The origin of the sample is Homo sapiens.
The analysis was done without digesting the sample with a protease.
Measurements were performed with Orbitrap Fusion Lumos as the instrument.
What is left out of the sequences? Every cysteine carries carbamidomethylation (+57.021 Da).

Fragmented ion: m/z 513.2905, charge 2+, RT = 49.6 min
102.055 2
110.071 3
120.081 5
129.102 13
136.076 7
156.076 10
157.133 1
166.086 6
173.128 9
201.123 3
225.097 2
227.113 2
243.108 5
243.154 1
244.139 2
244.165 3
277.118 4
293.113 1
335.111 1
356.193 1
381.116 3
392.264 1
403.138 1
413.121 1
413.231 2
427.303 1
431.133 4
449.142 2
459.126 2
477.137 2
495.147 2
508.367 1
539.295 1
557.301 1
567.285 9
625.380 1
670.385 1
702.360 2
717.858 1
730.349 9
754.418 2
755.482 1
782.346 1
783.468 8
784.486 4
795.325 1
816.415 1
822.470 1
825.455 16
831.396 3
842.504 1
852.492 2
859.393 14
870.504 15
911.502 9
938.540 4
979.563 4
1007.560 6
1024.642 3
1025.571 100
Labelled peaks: y1 +H (156.08) | y2 +S (243.11) | y3 +L (356.19) | y5 +RL (625.38) | y6 +E (754.42) | y7 +A (825.46) | y7++ (413.23) | y8 +L (938.54) | b2 +SL (201.12) | b5 +AER (557.30) | b6 +L (670.39) | b7 +L (783.47) | b8 +S (870.50) | y2-H2O (225.10) | b5-H2O (539.30) | b8-H2O (852.49) | a2 (173.13) | a3 (244.17) | a8 (842.50) | precursor (1025.57) | immonium E (102.06) | immonium H (110.07)
Best hit: SLAERLLSH
Match confidence: 0.99
Modified residues: none
Calculated monoisotopic mass: 1024.5665 Da
Backbone bonds with an ion: 8 of 8
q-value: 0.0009
Order taken from the database: none